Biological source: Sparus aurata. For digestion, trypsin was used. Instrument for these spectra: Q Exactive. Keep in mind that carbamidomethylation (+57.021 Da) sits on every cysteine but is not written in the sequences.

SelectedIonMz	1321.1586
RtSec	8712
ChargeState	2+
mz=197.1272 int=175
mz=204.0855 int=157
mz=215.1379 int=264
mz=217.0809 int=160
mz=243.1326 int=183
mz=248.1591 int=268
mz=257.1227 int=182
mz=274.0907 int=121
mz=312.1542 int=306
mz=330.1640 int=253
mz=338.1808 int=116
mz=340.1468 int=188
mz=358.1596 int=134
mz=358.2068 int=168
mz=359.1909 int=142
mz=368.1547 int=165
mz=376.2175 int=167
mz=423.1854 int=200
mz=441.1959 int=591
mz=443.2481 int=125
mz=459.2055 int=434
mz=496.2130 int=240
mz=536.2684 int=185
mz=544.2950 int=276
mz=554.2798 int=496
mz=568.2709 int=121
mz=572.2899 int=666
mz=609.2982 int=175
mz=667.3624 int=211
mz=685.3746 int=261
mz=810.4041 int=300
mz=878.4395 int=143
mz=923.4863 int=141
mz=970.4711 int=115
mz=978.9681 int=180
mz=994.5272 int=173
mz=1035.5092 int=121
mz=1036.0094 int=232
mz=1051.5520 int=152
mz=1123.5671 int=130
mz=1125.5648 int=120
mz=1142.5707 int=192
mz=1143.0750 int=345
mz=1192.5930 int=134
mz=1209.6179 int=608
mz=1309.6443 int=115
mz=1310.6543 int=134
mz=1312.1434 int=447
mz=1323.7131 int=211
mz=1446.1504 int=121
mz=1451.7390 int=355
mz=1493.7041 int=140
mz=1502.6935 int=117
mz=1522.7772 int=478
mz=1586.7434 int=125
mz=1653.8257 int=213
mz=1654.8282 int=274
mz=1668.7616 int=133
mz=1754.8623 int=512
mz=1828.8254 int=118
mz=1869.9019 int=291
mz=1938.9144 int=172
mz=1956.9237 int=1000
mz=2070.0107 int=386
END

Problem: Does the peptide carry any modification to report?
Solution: Nope.

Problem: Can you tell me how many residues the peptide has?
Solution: Residue count: 23.

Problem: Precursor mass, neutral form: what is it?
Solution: The neutral mass is 2640.303 Da, from (m/z − 1.00728) × 2.

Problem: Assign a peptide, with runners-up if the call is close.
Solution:
1) ELDTLISDTMAELGTYRENIQTK: firm

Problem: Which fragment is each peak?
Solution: 215.1379 [a2]; 217.0809 [DT internal]; 243.1326 [b2]; 248.1591 [y2]; 330.1640 [a3]; 340.1468 [b3-H2O]; 358.1596 [b3]; 358.2068 [y3-H2O]; 359.1909 [y3-NH3]; 376.2175 [y3]; 441.1959 [b4-H2O]; 443.2481 [LDTL internal]; 459.2055 [b4]; 544.2950 [a5]; 554.2798 [b5-H2O]; 572.2899 [b5]; 667.3624 [b6-H2O]; 685.3746 [b6]; 970.4711 [b9-H2O]; 978.9681 [y17^2]; 1035.5092 [y18^2]; 1036.0094 [y18^2 iso1]; 1051.5520 [y8]; 1142.5707 [y20^2]; 1143.0750 [y20^2 iso1]; 1192.5930 [y10-NH3]; 1209.6179 [y10]; 1312.1434 [parent-H2O^2]; 1451.7390 [y12]; 1522.7772 [y13]; 1653.8257 [y14]; 1654.8282 [y14 iso1]; 1754.8623 [y15]; 1869.9019 [y16]; 1938.9144 [y17-H2O]; 1956.9237 [y17]; 2070.0107 [y18]

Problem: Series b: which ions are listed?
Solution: b2, b3, b4, b5 and b6.